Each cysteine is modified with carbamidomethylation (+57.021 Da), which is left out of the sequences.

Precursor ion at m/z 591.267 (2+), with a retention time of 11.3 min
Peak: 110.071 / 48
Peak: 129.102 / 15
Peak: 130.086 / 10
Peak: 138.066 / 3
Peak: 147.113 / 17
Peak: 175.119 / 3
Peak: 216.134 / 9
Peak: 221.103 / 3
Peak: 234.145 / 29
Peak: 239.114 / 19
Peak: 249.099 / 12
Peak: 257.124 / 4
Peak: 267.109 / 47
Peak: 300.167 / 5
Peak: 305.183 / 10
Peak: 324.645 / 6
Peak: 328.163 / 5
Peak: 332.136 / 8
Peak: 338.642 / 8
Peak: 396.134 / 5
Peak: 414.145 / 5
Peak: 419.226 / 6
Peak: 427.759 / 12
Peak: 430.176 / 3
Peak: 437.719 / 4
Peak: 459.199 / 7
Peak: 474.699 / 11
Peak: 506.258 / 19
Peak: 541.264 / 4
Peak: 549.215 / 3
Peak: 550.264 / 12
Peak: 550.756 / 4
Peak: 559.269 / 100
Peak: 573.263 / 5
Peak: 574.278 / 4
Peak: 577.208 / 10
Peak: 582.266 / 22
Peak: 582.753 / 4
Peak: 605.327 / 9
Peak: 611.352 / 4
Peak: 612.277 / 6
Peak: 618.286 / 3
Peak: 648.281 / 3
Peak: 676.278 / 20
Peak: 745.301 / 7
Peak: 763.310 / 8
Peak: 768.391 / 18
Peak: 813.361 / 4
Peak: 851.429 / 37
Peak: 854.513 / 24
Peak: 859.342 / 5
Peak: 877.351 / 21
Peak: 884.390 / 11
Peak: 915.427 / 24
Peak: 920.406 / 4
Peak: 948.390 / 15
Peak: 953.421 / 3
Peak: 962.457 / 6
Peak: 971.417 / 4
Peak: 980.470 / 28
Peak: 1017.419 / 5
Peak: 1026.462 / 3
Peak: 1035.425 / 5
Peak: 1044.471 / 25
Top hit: HEM[Oxidation]YVSNASK
Estimated probability: 0.99
Modified residues: oxidation on M3 | Formula: C49H76N14O18S | Theoretical neutral mass: 1180.5183 Da | Bond coverage: 9 of 9 | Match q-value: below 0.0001 | Protein: Uncharacterized protein (TGME49_217680, S8EUV4) | Organism: Toxoplasma gondii | Neutral mass: 1180.519 Da
Assignments: 110.071 immonium H; 129.102 y1-H2O; 130.086 y1-NH3; 147.113 y1; 216.134 y2-H2O; 234.145 y2; 239.114 a2; 249.099 b2-H2O; 267.109 b2; 305.183 y3; 338.642 b5(2+); 396.134 b3-H2O; 414.145 b3; 419.226 y4; 430.176 b7-H2O(2+); 474.699 b8(2+); 506.258 y5; 549.215 a4; 559.269 prec-CH4SO(2+); 577.208 b4; 582.266 prec-H2O(2+); 582.753 prec-NH3(2+); 605.327 y6; 612.277 b5-CH4SO; 648.281 a5; 676.278 b5; 745.301 b6-H2O; 763.310 b6; 768.391 y7; 851.429 y8-CH4SO; 859.342 b7-H2O; 877.351 b7; 884.390 b8-CH4SO; 915.427 y8; 948.390 b8; 980.470 y9-CH4SO; 1017.419 b9-H2O; 1026.462 y9-H2O; 1035.425 b9; 1044.471 y9

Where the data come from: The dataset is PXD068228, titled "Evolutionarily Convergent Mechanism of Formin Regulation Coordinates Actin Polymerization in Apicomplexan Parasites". The analysed material came from Toxoplasma gondii ME49. Conditions of this sample: strain: ME49; extract: in-gel tryptic digest. Cleavage enzyme: trypsin. The instrument in this experiment was Orbitrap Eclipse.